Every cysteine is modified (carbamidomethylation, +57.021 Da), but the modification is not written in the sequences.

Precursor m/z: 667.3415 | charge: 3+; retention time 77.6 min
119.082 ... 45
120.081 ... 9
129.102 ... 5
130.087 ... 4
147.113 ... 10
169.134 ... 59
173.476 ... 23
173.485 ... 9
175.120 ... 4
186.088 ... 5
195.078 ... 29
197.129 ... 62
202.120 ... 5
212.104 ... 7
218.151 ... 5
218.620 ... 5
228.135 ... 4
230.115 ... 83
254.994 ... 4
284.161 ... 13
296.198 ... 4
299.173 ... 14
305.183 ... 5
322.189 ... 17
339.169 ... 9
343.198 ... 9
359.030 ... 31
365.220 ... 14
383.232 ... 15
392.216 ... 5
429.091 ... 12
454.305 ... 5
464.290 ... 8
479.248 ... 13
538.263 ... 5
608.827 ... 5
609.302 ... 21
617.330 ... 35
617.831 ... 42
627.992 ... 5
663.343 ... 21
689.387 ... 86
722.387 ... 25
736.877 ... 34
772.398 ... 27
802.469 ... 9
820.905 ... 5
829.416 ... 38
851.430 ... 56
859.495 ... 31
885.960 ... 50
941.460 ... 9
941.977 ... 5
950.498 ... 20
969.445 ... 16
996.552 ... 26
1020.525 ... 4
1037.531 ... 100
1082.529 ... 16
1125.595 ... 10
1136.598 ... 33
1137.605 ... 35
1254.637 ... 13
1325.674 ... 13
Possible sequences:
#1 TQLNAFAEEHGIPISSSAK - confident
Mods: none; Elemental formula: C87H138N24O30; Precursor error: +0.8 ppm; Intensity explained: 40%; Cleavages seen: 16 of 18; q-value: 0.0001; Protein: Argininosuccinate synthase (argG, P61522); Residues the ladder does not order: T1-Q2, P13-I14
Annotated peaks:
imm(F)	120.08
y1-H2O	129.10
y1-NH3	130.09
y1	147.11
a2	202.12
b2-H2O	212.10
y2	218.15
b2	230.12
internal LNA	299.17
y3	305.18
b3	343.20
y4	392.22
y5	479.25
y13 2+	663.34
y7	689.39
y14 2+	736.88
y15 2+	772.40
y8	802.47
y16-NH3 2+	820.91
y16 2+	829.42
y9	859.50
y17 2+	885.96
y10	996.55
y11	1125.60
y12	1254.64
y13	1325.67
Further peaks fit a co-eluting peptide: VPVSVEIASEFR/2 at m/z 666.86, with y1 175.12, b2 197.13, b3 296.20, y2 322.19, b4 383.23, y4 538.26, y5 609.30, y6 722.39, y7 851.43, y8 950.50, y9 1037.53, y10 1136.60

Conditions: This sample is of Nitratidesulfovibrio vulgaris str. Hildenborough origin. Conditions of this sample: strain: Hildenborough DSM 644; material: whole cell pellet; treatment: no sulfamethoxazole; dose: 0 µM; medium: hydrogen, acetate, sulfate; time: day 31, late stationary phase; extract: tryptic digest of crude extract. The proteins had been digested by trypsin. Mass spectrometer: Orbitrap Fusion. Fragmentation method: HCD.